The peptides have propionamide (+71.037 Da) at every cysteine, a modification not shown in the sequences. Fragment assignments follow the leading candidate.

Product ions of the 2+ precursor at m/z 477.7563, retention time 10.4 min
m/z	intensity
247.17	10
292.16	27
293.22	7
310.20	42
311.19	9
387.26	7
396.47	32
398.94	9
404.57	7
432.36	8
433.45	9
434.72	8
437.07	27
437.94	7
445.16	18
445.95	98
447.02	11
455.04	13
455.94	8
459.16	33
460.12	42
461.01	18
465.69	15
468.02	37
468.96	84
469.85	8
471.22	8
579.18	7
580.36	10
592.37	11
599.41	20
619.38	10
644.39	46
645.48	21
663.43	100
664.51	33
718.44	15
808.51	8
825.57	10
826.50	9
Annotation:
m/z 292.16: b2
m/z 396.47: y7++
m/z 445.16: y4
m/z 468.96: p-H2O++
m/z 592.37: y5
m/z 663.43: y6
m/z 664.51: y6 M+1
m/z 808.51: b7
Putative peptide: YKAM(+15.99)LNAK
Est. probability: 0.98
Could also be: none found
Modifications: oxidation on M4
Molecular formula: C42H71N11O12S
Monoisotopic mass: 953.5004 Da
Precursor mass error: -2.5 ppm
Share of listed intensity explained: 35%
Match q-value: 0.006
Observed mass: 953.498 Da
Order not fixed by the main ion series: L5-A7

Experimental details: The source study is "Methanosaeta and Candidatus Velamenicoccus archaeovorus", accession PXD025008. Conditions of this sample: run type: fraction series; organism: Methanosaeta and Candidatus Velamenicoccus archaeovorus (enrichment culture); material: cells; medium: methanogenic medium with limonene as carbon source; extract: 10 000 S pellet (10kS cells); fraction: gel slice 10. The peptides come from proteins digested with trypsin. For these measurements the instrument was LTQ Orbitrap Velos and fragmentation was done by CID. The fragment scans are low resolution (about ±0.5 m/z).